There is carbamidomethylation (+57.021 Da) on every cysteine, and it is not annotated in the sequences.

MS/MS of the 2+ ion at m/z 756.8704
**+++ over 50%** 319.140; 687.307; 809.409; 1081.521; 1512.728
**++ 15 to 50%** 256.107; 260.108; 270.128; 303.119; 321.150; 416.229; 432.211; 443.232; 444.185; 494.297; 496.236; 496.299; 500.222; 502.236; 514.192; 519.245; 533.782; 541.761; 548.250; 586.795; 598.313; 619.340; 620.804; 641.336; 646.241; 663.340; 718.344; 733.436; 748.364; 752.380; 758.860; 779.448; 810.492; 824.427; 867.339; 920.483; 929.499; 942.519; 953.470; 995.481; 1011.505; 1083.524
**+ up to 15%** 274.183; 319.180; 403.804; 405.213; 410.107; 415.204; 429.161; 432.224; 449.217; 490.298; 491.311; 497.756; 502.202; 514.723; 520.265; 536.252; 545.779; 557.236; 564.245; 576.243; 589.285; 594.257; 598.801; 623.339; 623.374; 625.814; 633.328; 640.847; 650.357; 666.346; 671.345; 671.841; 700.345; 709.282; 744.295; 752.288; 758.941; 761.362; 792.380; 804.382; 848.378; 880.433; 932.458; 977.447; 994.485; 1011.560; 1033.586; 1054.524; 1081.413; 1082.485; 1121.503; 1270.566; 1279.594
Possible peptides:
  NGFLSNAGEEFLSK 0.99
Modifications: none
Elemental formula: C67H101N17O23
Theoretical neutral mass: 1511.7256 Da
Precursor error: +0.4 ppm
Intensity explained: 36%
Bond coverage: 10 of 13
Protein match: Uncharacterized protein YEL043W (YEL043W, P32618)
Position in protein: 411-424
Taxon: Saccharomyces cerevisiae
Precursor neutral mass: 1511.726 Da
Residues the ladder does not order: N1-G2, F11-L12, S13-K14
Peak identities: 319.140 (b_3) | 405.213 (y_7²⁺) | 415.204 (b_4-NH3) | 432.211 (y_8-NH3²⁺) | 432.224 (b_4) | 494.297 (y_4) | 502.236 (b_5-NH3) | 519.245 (int. EEFL) | 589.285 (y_11-NH3²⁺) | 623.339 (y_5) | 671.345 (y_12²⁺) | 671.841 (y_12²⁺ isotope) | 687.307 (b_7-NH3) | 748.364 (parent-NH3²⁺) | 752.380 (y_6) | 761.362 (b_8) | 792.380 (y_7-NH3) | 809.409 (y_7) | 880.433 (y_8) | 977.447 (y_9-NH3) | 994.485 (y_9) | 1081.521 (y_10) | 1279.594 (b_12) | 1512.728 (parent)

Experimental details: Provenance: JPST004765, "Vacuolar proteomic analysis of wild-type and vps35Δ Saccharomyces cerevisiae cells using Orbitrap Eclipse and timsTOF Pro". The material is from Saccharomyces cerevisiae. Conditions of this sample: strain: BY4741; material: isolated vacuoles; genotype: wild type; time: stationary phase. Digested with trypsin.